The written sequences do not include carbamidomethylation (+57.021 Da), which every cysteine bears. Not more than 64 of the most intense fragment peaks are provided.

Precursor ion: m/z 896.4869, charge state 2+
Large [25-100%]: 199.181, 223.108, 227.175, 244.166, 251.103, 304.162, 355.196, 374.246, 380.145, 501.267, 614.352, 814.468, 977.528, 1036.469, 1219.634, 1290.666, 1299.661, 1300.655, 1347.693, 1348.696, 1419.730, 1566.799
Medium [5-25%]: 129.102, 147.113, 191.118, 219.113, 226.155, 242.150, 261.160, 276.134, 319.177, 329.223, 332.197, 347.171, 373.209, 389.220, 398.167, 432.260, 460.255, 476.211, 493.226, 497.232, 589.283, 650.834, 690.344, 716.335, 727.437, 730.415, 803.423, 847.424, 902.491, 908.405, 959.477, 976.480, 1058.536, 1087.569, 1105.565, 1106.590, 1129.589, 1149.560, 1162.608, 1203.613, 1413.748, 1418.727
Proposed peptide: IIFAGAGGQYSILGAEPK, probability 99%
Elemental formula: C83H130N20O24
Matched intensity: 61%
Protein: RCC1-like domain-containing protein (SMACR_00722, A0A8S9A1E7)
Position in protein: 602-619
Taxon: Sordaria macrospora
Precursor neutral mass: 1790.959 Da
Residues the ladder does not order: G8-Q9, G14-A15
Marked peaks: y1-H2O at 129.102, y1 at 147.113, FA-CO internal at 191.118, a2 at 199.181, FA internal at 219.113, YS-CO internal at 223.108, y2-H2O at 226.155, b2 at 227.175, LGA internal at 242.150, y2 at 244.166, YS internal at 251.103, IF internal at 261.160, FAG internal at 276.134, IFA internal at 332.197, FAGA internal at 347.171, y3-H2O at 355.196, y3 at 373.209, b3 at 374.246, IFAG internal at 389.220, y5 at 501.267, y6 at 614.352, y7 at 727.437, y8 at 814.468, y9 at 977.528, y10-H2O at 1087.569, y11 at 1162.608, y12 at 1219.634, y13 at 1290.666, y14 at 1347.693, y14 M+1 at 1348.696, y15 at 1418.727, y15 M+1 at 1419.730

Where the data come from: The material is from Sordaria macrospora. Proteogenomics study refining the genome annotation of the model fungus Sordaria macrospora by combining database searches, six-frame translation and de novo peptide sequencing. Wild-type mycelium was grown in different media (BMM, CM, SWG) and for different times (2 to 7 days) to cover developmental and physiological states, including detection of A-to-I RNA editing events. Sample details: strain: R19027 (wild type); genotype: wild type; genome: PRJNA391581; material: mycelium; time: 7 days; medium: BMM liquid medium; method: trypsin digestion, pH 8. The proteins underwent trypsin digestion.